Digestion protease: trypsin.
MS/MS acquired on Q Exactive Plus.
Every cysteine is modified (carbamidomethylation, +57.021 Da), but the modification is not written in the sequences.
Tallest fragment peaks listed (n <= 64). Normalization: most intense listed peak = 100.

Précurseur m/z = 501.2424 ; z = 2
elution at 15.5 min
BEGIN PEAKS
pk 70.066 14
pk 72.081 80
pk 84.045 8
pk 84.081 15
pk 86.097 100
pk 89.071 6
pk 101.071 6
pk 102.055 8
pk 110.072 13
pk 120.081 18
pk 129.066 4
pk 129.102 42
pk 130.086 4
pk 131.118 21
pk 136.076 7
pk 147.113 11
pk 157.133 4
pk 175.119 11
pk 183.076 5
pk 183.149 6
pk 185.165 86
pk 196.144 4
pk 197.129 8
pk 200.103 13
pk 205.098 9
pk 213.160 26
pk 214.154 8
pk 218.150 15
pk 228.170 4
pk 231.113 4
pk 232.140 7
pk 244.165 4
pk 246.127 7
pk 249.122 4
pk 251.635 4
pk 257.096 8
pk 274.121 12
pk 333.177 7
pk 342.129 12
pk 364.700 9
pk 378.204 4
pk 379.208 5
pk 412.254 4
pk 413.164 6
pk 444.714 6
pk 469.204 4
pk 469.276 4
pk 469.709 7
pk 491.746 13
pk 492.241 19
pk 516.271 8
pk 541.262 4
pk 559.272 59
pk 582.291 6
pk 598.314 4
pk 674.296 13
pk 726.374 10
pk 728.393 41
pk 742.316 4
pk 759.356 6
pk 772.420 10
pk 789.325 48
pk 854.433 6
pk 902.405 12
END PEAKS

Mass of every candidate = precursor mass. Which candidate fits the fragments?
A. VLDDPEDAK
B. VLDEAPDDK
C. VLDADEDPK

A

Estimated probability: 0.99
Ion assignments:
P immonium: 70.07
V immonium: 72.08
E-H2O immonium: 84.05
K-NH3 immonium: 84.08
L/I immonium: 86.10
E immonium: 102.06
y1-H2O+: 129.10
y1-NH3+: 130.09
y1+: 147.11
a2+: 185.17
b2+: 213.16
y2+: 218.15
y3+: 333.18
internal DPE: 342.13
internal PEDA: 413.16
prec-H2O++: 492.24
y5-H2O+: 541.26
y5+: 559.27
y6+: 674.30
y7+: 789.33
y8+: 902.41